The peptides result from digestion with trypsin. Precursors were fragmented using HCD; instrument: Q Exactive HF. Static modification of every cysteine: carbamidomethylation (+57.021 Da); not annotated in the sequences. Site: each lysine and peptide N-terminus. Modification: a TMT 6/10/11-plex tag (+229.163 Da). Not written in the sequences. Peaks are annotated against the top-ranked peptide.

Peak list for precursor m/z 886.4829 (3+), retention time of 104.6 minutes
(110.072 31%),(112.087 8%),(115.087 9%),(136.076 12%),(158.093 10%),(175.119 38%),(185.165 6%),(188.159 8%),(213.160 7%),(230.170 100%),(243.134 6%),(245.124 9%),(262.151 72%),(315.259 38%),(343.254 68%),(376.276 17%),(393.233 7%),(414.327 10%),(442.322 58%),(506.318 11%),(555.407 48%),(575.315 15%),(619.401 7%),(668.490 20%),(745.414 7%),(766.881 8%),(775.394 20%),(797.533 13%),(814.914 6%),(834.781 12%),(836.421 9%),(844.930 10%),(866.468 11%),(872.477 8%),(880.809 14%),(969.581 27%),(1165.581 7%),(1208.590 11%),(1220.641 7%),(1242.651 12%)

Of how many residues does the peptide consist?
It has 21 residues.

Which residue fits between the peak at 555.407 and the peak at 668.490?
The gap amounts to 113.083; the matching residue is leucine or isoleucine (L/I) at residue mass 113.084.

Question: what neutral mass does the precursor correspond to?
2656.427 Da, which is the difference m/z − 1.00728 multiplied by 3.

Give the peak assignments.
[(175.119, "y1 +R"), (262.151, "y2 +S"), (575.315, "y5 +LAE"), (775.394, "y7 +AE"), (844.930, "y14²⁺"), (343.254, "b1 +L"), (442.322, "b2 +V"), (555.407, "b3 +I"), (668.490, "b4 +I"), (797.533, "b5 +E"), (969.581, "b7 +GD"), (158.093, "y1-NH3"), (245.124, "y2-NH3"), (836.421, "y14-NH3²⁺"), (315.259, "a1"), (414.327, "a2"), (880.809, "p-NH3³⁺"), (185.165, "internal VI-CO"), (213.160, "internal VI"), (243.134, "internal IE"), (112.087, "imm. R-NH3"), (230.170, "whole tag")]

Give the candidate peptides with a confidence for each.
LVIIEGDLERTEERAELAESR, 0.99

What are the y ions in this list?
y1, y2, y5, y7 and y14.

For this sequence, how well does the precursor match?
Theory gives m/z 886.4818; the error is then +1.3 ppm.

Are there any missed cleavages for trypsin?
After R10 and R14; 2 in total.